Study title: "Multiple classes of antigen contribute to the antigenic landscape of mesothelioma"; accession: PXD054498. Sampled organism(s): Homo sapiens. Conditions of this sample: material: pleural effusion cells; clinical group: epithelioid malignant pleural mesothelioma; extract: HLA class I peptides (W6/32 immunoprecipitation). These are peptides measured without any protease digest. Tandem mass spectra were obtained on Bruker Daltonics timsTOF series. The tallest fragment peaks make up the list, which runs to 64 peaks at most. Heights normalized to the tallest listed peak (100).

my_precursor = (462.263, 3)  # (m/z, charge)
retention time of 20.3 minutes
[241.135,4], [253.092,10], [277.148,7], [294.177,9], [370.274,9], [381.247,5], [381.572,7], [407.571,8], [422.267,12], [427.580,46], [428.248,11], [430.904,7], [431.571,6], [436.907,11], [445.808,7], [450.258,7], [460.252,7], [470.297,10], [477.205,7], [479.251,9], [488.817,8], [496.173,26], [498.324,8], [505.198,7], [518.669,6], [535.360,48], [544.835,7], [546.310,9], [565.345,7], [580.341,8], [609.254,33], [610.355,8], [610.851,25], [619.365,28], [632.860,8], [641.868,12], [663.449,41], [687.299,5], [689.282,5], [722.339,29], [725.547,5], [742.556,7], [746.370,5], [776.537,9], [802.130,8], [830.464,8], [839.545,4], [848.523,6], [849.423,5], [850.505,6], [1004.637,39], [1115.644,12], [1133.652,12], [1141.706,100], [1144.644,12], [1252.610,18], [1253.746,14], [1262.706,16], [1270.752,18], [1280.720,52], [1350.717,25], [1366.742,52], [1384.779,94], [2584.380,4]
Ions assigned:
- 294.177: y(2) +KF
- 422.267: y(3) +K
- 535.360: y(4) +L
- 663.449: y(5) +K
- 776.537: y(6) +L
- 1004.637: y(8) +DL
- 1141.706: y(9) +H
- 1270.752: y(10) +E
- 496.173: b(4)
- 609.254: b(5) +L
- 722.339: b(6) +L
- 546.310: b(9)^2+ +KLK
- 610.355: b(10)^2+ +K
- 277.148: y(2)-17
- 1384.779: p
- 370.274: internal KLK
- 470.297: internal DLLK
- 479.251: internal HDLL
Match: NEHDLLKLKKF, probability 99%
Calculated monoisotopic mass: 1383.7874 Da | Explained intensity: 48% | Bonds covered: 10 of 10 | Organism: Homo sapiens | Measured neutral mass: 1383.767 Da